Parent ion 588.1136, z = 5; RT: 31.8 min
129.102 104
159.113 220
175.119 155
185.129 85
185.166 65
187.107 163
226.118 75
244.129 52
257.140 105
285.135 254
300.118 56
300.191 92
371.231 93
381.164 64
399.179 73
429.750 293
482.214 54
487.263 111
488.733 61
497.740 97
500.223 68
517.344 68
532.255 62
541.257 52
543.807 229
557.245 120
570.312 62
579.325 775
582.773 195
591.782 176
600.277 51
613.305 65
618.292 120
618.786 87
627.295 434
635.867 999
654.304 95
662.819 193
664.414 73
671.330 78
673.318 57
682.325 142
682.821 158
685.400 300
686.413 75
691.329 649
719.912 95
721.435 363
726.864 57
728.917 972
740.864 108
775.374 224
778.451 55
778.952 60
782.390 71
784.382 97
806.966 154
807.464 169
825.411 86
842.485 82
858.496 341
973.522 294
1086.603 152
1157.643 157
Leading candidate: HFNTGPKPN[Deamidated]STAAGVSVIALDHGFTIKR
Estimated probability: 95%
PTMs: deamidation on N9 | Precursor mass error: +0.4 ppm | Share of listed intensity explained: 94% | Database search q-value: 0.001 | Precursor neutral mass: 2935.532 Da | Stretches of unproven order: H1-F2, P8-N9, T25-K27
Annotation: [(159.113, "VS-CO internal"), (175.119, "y1"), (185.129, "IA internal"), (187.107, "VS internal"), (226.118, "TAA-H2O internal"), (244.129, "TAA internal"), (257.140, "a2"), (285.135, "b2"), (300.118, "PN[Deamidated]S internal"), (300.191, "SVI internal"), (371.231, "SVIA internal"), (381.164, "b3-H2O"), (399.179, "b3"), (429.750, "y7++"), (482.214, "b4-H2O"), (487.263, "y8++"), (488.733, "b9-H2O++"), (497.740, "b9++"), (500.223, "b4"), (517.344, "y4"), (532.255, "b10-H2O++"), (541.257, "b10++"), (543.807, "y9++"), (557.245, "b5"), (579.325, "y10++"), (582.773, "b11-H2O++"), (591.782, "b11++"), (618.292, "b12-H2O++"), (618.786, "b12-NH3++"), (627.295, "b12++"), (635.867, "y11++"), (654.304, "b6"), (662.819, "b13++"), (664.414, "y5"), (682.325, "b14-H2O++"), (682.821, "b14-NH3++"), (685.400, "y12++"), (691.329, "b14++"), (719.912, "y13-H2O++"), (721.435, "y6"), (728.917, "y13++"), (740.864, "b15++"), (775.374, "b16-H2O++"), (778.451, "y14++"), (778.952, "y14++ M+1"), (782.390, "b7"), (784.382, "b16++"), (806.966, "y15++"), (807.464, "y15++ M+1"), (842.485, "y16++"), (858.496, "y7"), (973.522, "y8"), (1086.603, "y9"), (1157.643, "y10")]

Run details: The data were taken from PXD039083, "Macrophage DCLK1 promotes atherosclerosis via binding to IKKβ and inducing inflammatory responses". Sample species: Homo sapiens. Conditions of this sample: strain: HEK293T; material: cell lysate immunoprecipitate; genotype: Flag-DCLK1 overexpression; extract: co-immunoprecipitation. Proteolysis: trypsin. Precursors were fragmented using HCD; instrument: Q Exactive Plus.